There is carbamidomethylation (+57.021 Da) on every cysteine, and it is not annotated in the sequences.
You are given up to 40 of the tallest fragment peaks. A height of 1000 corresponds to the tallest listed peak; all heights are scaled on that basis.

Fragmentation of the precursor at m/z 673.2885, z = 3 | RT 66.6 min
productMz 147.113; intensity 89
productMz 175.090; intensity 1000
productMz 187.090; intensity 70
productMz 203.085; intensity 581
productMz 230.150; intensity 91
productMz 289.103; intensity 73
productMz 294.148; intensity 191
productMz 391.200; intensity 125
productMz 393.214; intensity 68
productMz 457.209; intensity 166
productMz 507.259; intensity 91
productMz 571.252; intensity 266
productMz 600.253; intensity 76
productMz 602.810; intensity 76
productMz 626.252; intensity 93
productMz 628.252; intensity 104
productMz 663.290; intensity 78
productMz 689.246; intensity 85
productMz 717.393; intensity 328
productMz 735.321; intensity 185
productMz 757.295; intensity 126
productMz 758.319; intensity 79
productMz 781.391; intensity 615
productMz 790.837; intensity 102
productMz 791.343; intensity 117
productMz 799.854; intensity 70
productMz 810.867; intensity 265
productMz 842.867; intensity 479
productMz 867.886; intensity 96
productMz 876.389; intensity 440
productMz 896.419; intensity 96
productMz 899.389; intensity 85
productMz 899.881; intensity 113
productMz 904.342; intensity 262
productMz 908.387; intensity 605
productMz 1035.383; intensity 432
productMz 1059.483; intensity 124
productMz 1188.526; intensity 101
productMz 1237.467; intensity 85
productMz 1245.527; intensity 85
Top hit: AMMSQSGHEYDPINYM(+15.99)K 99%
Elemental formula: C85H128N22O29S3; Calculated monoisotopic mass: 2016.8380 Da; Backbone bonds with an ion: 12 of 16; Order not shown by the fragments: A1-M2, S4-Q5, S6-G7, P12-I13
Peak assignments: 147.11: y1 | 175.09: a2 | 203.09: b2 | 230.15: y2-CH4SO | 294.15: y2 | 391.20: y6²⁺ | 393.21: y3-CH4SO | 457.21: y3 | 507.26: y4-CH4SO | 571.25: y4 | 663.29: y10²⁺ | 717.39: y6-CH4SO | 735.32: y12²⁺ | 781.39: y6 | 790.84: y13-NH3²⁺ | 791.34: y13-NH3²⁺ iso1 | 810.87: y14-CH4SO²⁺ | 842.87: y14²⁺ | 876.39: y15-CH4SO²⁺ | 896.42: y7 | 899.39: y15-H2O²⁺ | 899.88: y15-NH3²⁺ | 908.39: y15²⁺ | 1059.48: y8 | 1188.53: y9 | 1237.47: b11

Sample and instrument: The sample was sourced from Homo sapiens. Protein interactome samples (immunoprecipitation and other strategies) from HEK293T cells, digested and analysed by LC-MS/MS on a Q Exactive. Sample details: strain: HEK293T; material: cells. Proteolysis: trypsin. How were the ions fragmented? By HCD.